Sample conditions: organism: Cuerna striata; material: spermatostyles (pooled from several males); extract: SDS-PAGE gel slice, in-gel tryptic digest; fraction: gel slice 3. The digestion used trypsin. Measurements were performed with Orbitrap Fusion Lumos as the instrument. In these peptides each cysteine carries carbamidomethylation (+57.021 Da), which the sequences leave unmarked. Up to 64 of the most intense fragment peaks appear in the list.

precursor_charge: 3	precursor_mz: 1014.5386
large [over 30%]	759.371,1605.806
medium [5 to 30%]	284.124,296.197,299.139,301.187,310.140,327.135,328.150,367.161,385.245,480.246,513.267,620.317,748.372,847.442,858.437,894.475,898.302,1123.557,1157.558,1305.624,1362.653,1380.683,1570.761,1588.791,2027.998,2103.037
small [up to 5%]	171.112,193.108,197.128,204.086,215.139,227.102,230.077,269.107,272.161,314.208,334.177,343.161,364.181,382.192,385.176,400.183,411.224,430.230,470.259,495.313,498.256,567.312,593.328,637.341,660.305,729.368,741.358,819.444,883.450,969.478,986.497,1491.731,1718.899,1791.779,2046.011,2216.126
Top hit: LTVAVDNILGPETIPQGSLHQVPTMEGPK
Chance of being right: 99%
Could also be: none close
Modified residues: none
Formula: C134H221N35O43S
Calculated monoisotopic mass: 3040.5903 Da
Precursor mass error: +1.2 ppm
Bonds covered: 13 of 28
Annotated peaks: y3 = 301.187, y4 = 430.230, y7 = 759.371, y8 = 858.437, y9 = 986.497, y10 = 1123.557, y13 = 1380.683, y15 = 1605.806, y20 = 2103.037, y21 = 2216.126, b2 = 215.139, b3 = 314.208, b4 = 385.245, y7-H2O = 741.358, y9-NH3 = 969.478, y14-NH3 = 1491.731, y15-NH3 = 1588.791, b2-H2O = 197.128, b3-H2O = 296.197, internal-VA = 171.112, internal-PE = 227.102, internal-DN = 230.077, internal-TVA = 272.161, internal-GPE = 284.124, internal-PET-H2O = 310.140, internal-PET = 328.150, internal-DNI = 343.161, internal-AVDN = 400.183, internal-PQGSLH = 620.317